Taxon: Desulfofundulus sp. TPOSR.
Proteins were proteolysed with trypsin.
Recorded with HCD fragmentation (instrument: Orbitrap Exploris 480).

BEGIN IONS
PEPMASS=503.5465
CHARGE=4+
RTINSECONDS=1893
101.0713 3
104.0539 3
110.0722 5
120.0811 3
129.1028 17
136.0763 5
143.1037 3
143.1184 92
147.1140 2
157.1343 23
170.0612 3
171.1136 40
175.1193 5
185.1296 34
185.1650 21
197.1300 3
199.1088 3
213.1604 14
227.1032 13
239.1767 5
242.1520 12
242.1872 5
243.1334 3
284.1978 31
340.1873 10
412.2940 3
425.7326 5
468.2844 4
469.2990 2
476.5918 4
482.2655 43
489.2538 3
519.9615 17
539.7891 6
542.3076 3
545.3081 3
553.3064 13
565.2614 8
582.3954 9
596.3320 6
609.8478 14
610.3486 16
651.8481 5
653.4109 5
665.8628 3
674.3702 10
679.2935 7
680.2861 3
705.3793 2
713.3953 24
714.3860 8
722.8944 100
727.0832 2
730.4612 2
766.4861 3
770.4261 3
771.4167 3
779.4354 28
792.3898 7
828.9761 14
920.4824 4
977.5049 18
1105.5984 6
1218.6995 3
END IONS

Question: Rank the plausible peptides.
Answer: AVALVLPELKGKLNGMAMR (99%)

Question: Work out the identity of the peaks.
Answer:
m/z 722.89: y13²⁺
m/z 143.12: a2
m/z 482.27: y13³⁺
m/z 171.11: b2
m/z 185.13: int AL
m/z 284.20: int VAL
m/z 779.44: y14²⁺
m/z 157.13: int AL-CO
m/z 185.17: int LV-CO
m/z 977.50: y9
m/z 519.96: y14³⁺
m/z 610.35: y11²⁺ M+1
m/z 828.98: y15²⁺
m/z 213.16: int LV
m/z 609.85: y11²⁺
m/z 553.31: y10²⁺
m/z 227.10: int PE
m/z 242.15: b3
m/z 340.19: int LPE
m/z 674.37: y12²⁺
m/z 565.26: y5
m/z 714.39: y13-NH3²⁺
m/z 679.29: y6
m/z 792.39: y7
m/z 1105.60: y10
m/z 242.19: int LK
m/z 175.12: y1
m/z 468.28: int PELK
m/z 920.48: y8
m/z 665.86: y12-NH3²⁺
m/z 243.13: int EL
m/z 770.43: y14-H2O²⁺
m/z 489.25: y9²⁺
m/z 1218.70: y11
m/z 199.11: int PE-CO
m/z 104.05: immonium M

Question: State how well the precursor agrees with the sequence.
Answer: Theoretical m/z = 503.5443, thus error = +4.3 ppm.

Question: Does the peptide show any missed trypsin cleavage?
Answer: Missed cleavages: 2; C-terminal to K10 and K12.

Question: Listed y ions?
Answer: y1, y5, y6, y7, y8, y9, y10, y11, y12, y13, y14 and y15.

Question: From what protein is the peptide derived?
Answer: Glyceraldehyde-3-phosphate dehydrogenase (gap, A0A6N7IU28, Desulfofundulus thermobenzoicus), residues 215 to 233.